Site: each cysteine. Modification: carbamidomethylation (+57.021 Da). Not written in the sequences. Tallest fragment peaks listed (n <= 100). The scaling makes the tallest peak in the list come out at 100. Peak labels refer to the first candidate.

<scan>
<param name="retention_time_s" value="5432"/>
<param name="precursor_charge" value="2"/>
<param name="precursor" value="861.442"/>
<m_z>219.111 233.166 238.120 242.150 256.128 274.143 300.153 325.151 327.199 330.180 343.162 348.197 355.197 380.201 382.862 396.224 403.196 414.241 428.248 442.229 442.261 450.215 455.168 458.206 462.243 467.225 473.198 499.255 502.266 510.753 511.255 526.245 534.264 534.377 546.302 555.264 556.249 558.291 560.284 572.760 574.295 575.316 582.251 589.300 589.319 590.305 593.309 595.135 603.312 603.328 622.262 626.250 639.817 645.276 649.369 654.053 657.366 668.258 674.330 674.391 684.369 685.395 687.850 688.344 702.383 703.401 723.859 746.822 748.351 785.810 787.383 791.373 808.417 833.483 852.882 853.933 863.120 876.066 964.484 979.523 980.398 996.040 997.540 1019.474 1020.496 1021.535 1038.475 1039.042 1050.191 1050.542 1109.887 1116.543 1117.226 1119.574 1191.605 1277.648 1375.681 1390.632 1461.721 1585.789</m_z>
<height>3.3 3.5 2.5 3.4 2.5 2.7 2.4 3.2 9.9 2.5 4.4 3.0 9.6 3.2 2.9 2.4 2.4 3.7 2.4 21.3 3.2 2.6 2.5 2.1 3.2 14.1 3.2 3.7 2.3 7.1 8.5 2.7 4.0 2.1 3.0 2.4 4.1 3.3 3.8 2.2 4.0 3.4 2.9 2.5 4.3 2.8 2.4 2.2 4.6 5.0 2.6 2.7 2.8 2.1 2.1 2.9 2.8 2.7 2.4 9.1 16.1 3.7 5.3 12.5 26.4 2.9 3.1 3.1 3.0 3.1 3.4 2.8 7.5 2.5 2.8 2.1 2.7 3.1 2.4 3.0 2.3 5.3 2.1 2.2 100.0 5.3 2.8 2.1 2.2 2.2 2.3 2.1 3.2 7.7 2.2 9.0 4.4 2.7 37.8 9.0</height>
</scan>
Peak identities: 467.225 y3+ +YER, 582.251 y4+ +D, 808.417 y6+ +LL, 1020.496 y8+ +PD, 510.753 y8++, 1119.574 y9+ +V, 560.284 y9++, 1277.648 y11+ +SA, 687.850 y12++ +P, 1461.721 y13+ +S, 348.197 b3+ +FIS, 603.312 b6+ +PSA, 702.383 b7+ +V, 330.180 b3-H2O+, 684.369 b7-H2O+, 233.166 a2+, 575.316 a6+, 674.391 a7+, 238.120 int PSA-H2O, 256.128 int PSA, 343.162 int SPSA, 355.197 int PSAV, 511.255 y8++ iso1
Peptide call: FISPSAVPDLLDYER
Confidence in the match: almost certain
Other candidates: none found
PTMs: none; Formula: C79H120N18O25; Calculated monoisotopic mass: 1720.8672 Da; Bonds covered: 8 of 14; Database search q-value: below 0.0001; Protein match: Squalene epoxidase erg1 (erg1, Q9C1W3); Protein positions: 319-333; Neutral mass: 1720.869 Da

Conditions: Sample source (organism): Schizosaccharomyces pombe 927. Experimental condition: material: mitochondria; extract: anti-cMyc immunoprecipitate. Digestion protease: trypsin. Data were collected on timsTOF Pro.